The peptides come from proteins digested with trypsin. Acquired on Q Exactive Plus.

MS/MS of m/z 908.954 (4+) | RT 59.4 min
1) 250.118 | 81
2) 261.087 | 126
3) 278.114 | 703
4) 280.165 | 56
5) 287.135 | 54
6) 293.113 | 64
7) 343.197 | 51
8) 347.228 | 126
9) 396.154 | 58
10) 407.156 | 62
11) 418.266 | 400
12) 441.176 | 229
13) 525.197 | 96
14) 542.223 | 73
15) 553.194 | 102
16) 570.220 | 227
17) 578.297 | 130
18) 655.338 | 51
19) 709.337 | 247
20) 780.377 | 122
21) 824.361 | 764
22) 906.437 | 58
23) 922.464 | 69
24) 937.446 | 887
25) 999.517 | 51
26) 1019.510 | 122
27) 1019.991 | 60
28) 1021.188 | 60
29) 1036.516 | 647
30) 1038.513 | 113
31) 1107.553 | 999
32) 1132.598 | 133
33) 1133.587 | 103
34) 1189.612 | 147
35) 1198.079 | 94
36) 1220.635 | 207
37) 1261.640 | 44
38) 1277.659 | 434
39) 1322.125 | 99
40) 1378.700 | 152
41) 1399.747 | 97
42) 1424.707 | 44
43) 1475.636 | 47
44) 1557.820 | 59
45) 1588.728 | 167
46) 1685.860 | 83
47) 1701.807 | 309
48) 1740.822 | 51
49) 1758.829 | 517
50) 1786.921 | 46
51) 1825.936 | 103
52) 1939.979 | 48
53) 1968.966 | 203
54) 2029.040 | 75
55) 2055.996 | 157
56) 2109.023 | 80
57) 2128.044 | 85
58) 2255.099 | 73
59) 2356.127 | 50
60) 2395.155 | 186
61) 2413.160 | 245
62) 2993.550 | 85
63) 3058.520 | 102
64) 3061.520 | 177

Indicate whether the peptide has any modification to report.
Yes: carbamidomethylation on C29.

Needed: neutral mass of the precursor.
3631.787 Da = 4 × (m/z − 1.00728).

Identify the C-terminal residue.
Lysine, symbol K.

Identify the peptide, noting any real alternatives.
- YNYEPLTQDHVDILGPLSAQTGIAVLDMC(cam)ASLK [high, 99%]

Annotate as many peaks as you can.
y10 1107.553
y8 937.446
y7 824.361
b2 278.114
y9 1036.516
b15 1758.829
y12 1277.659
y4 418.266
b14 1701.807
y6 709.337
b22 2413.160
b3 441.176
b4 570.220
y11 1220.635
b17 1968.966
b22-H2O 2395.155
b13 1588.728
b18 2055.996
y13 1378.700
y5 578.297
y3 347.228
b2-NH3 261.087
b4-NH3 553.194
b22-H2O^2+ 1198.079
a2 250.118
b19-H2O 2109.023
b20 2255.099
a4 542.223
internal-YE 293.113
internal-NYE 407.156
b18-NH3^2+ 1019.991
internal-SAQ 287.135
b15-H2O 1740.822
internal-LTQ 343.197
b21 2356.127
b12 1475.636

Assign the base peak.
m/z 1107.553: y10, the last 10 residues (AVLDMCASLK), charge 1+.

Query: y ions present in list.
y3, y4, y5, y6, y7, y8, y9, y10, y11, y12 and y13.

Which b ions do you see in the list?
b2, b3, b4, b12, b13, b14, b15, b17, b18, b20, b21 and b22.